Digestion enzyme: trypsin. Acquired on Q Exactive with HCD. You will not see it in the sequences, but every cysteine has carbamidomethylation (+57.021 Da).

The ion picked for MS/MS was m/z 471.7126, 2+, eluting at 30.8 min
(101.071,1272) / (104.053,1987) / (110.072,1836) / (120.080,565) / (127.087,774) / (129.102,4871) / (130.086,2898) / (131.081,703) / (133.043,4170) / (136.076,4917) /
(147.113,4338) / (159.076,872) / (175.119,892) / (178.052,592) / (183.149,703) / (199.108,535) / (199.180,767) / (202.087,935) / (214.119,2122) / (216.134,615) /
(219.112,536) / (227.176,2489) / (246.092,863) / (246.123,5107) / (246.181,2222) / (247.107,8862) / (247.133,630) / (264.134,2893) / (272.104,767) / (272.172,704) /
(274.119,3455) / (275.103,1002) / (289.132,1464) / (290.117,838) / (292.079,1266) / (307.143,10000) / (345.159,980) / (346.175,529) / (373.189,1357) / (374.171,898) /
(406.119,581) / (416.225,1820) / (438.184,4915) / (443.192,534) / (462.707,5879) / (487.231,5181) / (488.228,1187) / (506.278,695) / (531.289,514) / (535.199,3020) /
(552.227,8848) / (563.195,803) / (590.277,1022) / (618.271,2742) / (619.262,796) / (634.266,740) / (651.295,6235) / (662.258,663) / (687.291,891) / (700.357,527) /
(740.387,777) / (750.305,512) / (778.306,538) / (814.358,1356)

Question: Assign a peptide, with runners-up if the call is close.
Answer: QYVNMCK [secure]

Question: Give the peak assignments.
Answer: 307.14 [y2], 552.23 [y4], 651.30 [y5], 462.71 [precursor-H2O²⁺], 487.23 [b4-H2O], 136.08 [imm Y], 438.18 [y3], 129.10 [y1-H2O], 147.11 [y1], 133.04 [imm C(cam)], 274.12 [b2-H2O], 535.20 [y4-NH3], 130.09 [y1-NH3], 264.13 [a2], 618.27 [b5-H2O], 214.12 [internal VN], 104.05 [imm M], 289.13 [y2-H2O], 373.19 [b3-H2O], 814.36 [y6], 101.07 [a1], 292.08 [internal MC], 275.10 [b2-NH3], 345.16 [internal VNM], 374.17 [b3-NH3], 246.09 [internal NM], 290.12 [y2-NH3], 634.27 [y5-NH3], 406.12 [internal NMC], 778.31 [b6-H2O]

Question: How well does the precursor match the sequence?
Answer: Computed m/z 471.7122, giving +0.8 ppm error.